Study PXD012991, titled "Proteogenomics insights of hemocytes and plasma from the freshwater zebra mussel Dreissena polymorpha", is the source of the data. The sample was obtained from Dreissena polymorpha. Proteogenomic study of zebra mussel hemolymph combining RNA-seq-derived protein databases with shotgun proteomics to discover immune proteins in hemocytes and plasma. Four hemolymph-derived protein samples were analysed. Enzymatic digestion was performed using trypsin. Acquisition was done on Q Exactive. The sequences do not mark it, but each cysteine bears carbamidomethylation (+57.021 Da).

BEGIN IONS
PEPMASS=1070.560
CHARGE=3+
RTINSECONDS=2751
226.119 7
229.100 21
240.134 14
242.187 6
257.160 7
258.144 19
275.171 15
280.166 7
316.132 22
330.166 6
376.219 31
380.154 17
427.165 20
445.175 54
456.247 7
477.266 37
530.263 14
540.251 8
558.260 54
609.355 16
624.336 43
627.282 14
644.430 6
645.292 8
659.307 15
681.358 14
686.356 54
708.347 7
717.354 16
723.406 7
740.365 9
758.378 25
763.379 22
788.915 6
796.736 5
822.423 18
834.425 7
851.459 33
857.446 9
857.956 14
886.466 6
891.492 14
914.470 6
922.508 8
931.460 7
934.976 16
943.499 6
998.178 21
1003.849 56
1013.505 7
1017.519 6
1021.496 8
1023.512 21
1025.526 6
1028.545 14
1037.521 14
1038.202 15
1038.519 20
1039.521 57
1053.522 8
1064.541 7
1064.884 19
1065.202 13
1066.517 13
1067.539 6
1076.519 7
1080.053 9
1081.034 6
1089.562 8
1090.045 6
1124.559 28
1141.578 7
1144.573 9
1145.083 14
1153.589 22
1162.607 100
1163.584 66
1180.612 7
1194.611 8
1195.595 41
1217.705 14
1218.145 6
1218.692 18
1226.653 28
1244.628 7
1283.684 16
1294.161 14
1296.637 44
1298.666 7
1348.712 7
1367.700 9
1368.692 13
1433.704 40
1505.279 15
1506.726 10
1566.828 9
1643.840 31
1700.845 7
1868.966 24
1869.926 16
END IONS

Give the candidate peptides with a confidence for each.
VTPMSELKPTEKPQPIHTATGDQVFTTQK
Confidence: 0.98

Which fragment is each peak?
226.119 PQ internal | 229.100 PM internal | 242.187 LK internal | 257.160 y2-H2O+ | 258.144 y2-NH3+ | 275.171 y2+ | 280.166 b3-H2O+ | 316.132 PMS internal | 330.166 SEL internal | 376.219 y3+ | 445.175 PMSE internal | 456.247 KPTE internal | 477.266 y4+ | 558.260 PMSEL internal | 624.336 y5+ | 627.282 b6-H2O+ | 645.292 b6+ | 681.358 PTEKPQ internal | 686.356 PMSELK internal | 708.347 y13-H2O++ | 717.354 y13++ | 723.406 y6+ | 740.365 b7-H2O+ | 758.378 b7+ | 822.423 y15++ | 834.425 y7-NH3+ | 851.459 y7+ | 886.466 b8+ | 934.976 y17++ | 1003.849 y27+++ | 1023.512 y9+ | 1064.541 precursor-H2O+++ | 1064.884 precursor-NH3+++ | 1067.539 b10-NH3+ | 1124.559 y10+ | 1153.589 y21-H2O++ | 1162.607 y21++ | 1195.595 y11+ | 1218.145 y22-NH3++ | 1226.653 y22++ | 1296.637 y12+ | 1433.704 y13+ | 1505.279 y27++ | 1566.828 b14+ | 1643.840 y15+ | 1868.966 y17+